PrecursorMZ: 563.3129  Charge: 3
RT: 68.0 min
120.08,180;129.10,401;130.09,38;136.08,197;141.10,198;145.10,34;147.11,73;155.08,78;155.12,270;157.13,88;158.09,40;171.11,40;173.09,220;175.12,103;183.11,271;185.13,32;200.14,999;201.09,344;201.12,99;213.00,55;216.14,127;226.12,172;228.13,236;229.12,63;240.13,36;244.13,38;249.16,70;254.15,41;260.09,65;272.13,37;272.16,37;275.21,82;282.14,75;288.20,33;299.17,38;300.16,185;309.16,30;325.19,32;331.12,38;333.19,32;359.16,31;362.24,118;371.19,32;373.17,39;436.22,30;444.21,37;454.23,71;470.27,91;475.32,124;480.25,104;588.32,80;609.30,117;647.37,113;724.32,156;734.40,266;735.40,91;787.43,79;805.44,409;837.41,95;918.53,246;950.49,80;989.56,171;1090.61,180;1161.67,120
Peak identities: 200.14 a2, 805.44 y8, 129.10 y1-H2O, 201.09 int. AE, 183.11 int. LS-H2O, 734.40 y7, 918.53 y9, 228.13 b2, 173.09 int. AT, 300.16 int. AEV, 1090.61 y11, 226.12 int. ATA-H2O, 989.56 y10, 216.14 int. SK, 475.32 y4, 362.24 y3, 647.37 y6, 201.12 int. LS, 157.13 int. IA-CO, 275.21 y2, 787.43 y8-H2O, 155.08 int. AT-H2O, 282.14 b3-NH3, 147.11 y1, 260.09 int. SGD, 229.12 int. EV, 254.15 int. VAT-H2O, 171.11 int. VA, 373.17 int. SGDL, 331.12 int. ASGD, 244.13 int. ATA, 130.09 y1-NH3, 299.17 b3, 272.16 int. VAT, 145.10 int. AT-CO, 185.13 int. IA, 371.19 int. AEVA
Match: NIAEVATAIASGDLSKK (0.99)
PTMs: none | Elemental formula: C72H126N20O26 | Monoisotopic mass: 1686.9152 Da | Precursor mass error: +1.0 ppm | Explained intensity: 70% | Bond coverage: 12 of 16 | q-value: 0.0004 | Residues whose order the peaks leave open: N1-I2, E4-A6, G12-D13

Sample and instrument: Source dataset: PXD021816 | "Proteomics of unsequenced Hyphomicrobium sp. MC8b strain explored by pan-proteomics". Sampled organism(s): Hyphomicrobium sp. MC8b. The enzyme used for digestion was trypsin. Data acquired on Q Exactive HF.